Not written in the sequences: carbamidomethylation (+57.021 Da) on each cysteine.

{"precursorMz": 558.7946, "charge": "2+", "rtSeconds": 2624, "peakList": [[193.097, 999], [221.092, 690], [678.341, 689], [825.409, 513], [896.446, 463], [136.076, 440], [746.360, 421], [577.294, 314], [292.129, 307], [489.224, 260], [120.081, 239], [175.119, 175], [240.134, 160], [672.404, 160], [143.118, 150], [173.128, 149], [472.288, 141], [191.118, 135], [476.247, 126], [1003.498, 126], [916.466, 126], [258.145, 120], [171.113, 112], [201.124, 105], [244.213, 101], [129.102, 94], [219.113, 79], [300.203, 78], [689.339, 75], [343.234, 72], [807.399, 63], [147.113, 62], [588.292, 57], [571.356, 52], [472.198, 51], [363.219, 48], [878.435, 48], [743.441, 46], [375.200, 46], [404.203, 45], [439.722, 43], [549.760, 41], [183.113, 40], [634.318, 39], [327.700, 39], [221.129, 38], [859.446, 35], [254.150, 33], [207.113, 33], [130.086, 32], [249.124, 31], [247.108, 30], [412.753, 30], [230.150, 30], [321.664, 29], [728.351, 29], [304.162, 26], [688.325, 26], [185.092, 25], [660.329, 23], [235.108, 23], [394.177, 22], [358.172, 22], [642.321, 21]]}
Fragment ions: {"y1 +R": 175.119, "y4 +PCG": 489.224, "y5 +V": 588.292, "y6 +T": 689.339, "y7 +G": 746.360, "y8 +I": 859.446, "y9 +G": 916.466, "y10 +S": 1003.498, "b2 +IS": 201.124, "b3 +G": 258.145, "y4-17": 472.198, "y7-18": 728.351, "b2-18": 183.113, "b3-18": 240.134, "a2": 173.128, "a3": 230.150}
Sequences that fit:
- ISGIGTVPCGR (0.99)
Error: -1.0 ppm; Bond coverage: 8 of 10; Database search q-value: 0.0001; Taxon: Entamoeba histolytica; Order taken from the database: P8-G10
Another precursor seems to contribute: GYAFTTTAER (2+, m/z 558.77): b2 221.092, b3 292.129, y2 304.162, y3 375.200, y4 476.247, y5 577.294, y6 678.341, y7 825.409, y8 896.446

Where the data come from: Sample source (organism): Entamoeba histolytica HM-1:IMSS. Recorded for this sample: strain: HM-1:IMSS; material: trophozoites; genotype: HA-EhRacM overexpression; treatment: DSP crosslinking; medium: BIS medium; extract: anti-HA co-immunoprecipitation eluate. The digesting enzyme was trypsin. The instrument in this experiment was Orbitrap Fusion Lumos.